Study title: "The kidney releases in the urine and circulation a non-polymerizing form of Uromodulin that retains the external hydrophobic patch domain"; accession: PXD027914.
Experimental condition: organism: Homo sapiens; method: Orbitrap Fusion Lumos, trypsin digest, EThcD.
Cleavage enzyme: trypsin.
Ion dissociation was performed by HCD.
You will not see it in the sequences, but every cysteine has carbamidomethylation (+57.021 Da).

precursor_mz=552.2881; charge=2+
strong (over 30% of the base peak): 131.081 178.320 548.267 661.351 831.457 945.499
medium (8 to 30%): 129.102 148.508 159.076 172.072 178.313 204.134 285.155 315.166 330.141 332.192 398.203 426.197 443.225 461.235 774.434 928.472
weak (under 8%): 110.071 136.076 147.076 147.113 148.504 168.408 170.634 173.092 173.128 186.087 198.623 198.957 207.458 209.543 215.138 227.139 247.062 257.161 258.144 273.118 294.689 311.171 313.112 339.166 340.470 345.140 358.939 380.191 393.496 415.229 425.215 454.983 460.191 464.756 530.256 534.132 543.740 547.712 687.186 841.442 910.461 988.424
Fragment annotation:
147.11 y1 +K
204.13 y2 +G
332.19 y3 +Q
461.24 y4 +E
548.27 y5 +S
661.35 y6 +L
774.43 y7 +L
831.46 y8 +G
945.50 y9 +N
159.08 b2 +SA
273.12 b3 +N
330.14 b4 +G
443.23 b5 +L
129.10 y1-18
315.17 y3-17
530.26 y5-18
928.47 y9-17
313.11 b4-17
425.22 b5-18
426.20 b5-17
131.08 a2
415.23 a5
172.07 internal NG
186.09 internal AN
285.16 internal NGL
345.14 internal SEQ
Candidate sequences:
#1 SANGLLSEQGK 0.99
Precursor mass error: -0.2 ppm | Explained intensity: 66% | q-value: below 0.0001 | Stretches of unproven order: S1-A2